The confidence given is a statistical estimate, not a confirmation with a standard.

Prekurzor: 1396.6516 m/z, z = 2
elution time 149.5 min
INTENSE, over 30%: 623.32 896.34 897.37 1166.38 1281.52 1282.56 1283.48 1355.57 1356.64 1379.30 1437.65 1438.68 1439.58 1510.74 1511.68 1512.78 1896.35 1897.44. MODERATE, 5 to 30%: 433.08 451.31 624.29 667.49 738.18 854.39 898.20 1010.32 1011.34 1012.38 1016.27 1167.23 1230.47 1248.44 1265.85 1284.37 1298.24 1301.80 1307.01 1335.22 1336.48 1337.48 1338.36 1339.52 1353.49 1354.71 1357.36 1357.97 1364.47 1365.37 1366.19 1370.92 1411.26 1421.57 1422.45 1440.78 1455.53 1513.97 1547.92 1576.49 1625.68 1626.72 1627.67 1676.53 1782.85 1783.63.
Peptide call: [TMTpro]-QYANDNGVDGEWTYDDATK[TMTpro] with a sodium ion in place of a proton (+21.982 Da) (unlocalised)
Est. probability: 0.90
From protein: Immunoglobulin G-binding protein G (spg, P06654)
Interpreted peaks: b1 = 433.08, y1 = 451.31, y3 = 623.32, y3 iso1 = 624.29, b3 = 667.49, y4 = 738.18, b5 = 896.34, b6 = 1010.32, y6 = 1016.27, b8 = 1166.38, b8 iso1 = 1167.23, b9 = 1281.52, b10 = 1338.36, b10 iso1 = 1339.52, y10 = 1511.68, y13 = 1782.85

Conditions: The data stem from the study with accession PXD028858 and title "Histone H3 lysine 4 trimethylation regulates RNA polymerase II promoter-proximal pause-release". Organism(s): Mus musculus. Experimental condition: strain: E14 embryonic stem cells, DPY30-mAID; material: cells; extract: immunoprecipitate; mixed conditions: vehicle (DMSO) 0 h and auxin 8 h; anti-RNA polymerase II and IgG control pull-downs. The sample was digested using trypsin. Recorded with CID fragmentation (instrument: Orbitrap Fusion Lumos). Fragment m/z values are accurate only to about 0.5.